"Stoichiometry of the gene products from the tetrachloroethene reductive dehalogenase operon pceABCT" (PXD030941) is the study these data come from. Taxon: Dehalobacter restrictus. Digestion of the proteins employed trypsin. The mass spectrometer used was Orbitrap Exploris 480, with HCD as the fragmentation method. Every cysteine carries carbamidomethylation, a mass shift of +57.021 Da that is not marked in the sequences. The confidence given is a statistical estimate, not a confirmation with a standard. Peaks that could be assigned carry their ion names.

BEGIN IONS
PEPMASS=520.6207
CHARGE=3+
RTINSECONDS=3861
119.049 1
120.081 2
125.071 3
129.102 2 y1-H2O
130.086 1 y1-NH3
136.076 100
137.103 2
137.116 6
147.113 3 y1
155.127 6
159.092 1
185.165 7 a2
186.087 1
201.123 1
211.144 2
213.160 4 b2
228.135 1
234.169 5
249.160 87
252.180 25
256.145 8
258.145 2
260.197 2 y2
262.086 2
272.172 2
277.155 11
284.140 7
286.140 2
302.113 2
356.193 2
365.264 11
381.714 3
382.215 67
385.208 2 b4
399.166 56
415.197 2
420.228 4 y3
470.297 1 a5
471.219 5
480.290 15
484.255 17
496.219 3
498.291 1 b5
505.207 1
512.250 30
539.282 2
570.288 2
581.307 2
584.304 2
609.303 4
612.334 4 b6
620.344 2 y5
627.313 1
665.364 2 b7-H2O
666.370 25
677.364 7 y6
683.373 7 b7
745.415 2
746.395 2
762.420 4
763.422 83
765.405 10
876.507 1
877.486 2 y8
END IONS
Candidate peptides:
1) IVDGLNAISGVTCLK | 90%
Modified residues: only the fixed ones; Elemental formula: C67H118N18O22S; Calculated monoisotopic mass: 1558.8389 Da; Intensity explained: 8%; Cleavages seen: 10 of 14; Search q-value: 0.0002; Organism: Dehalobacter restrictus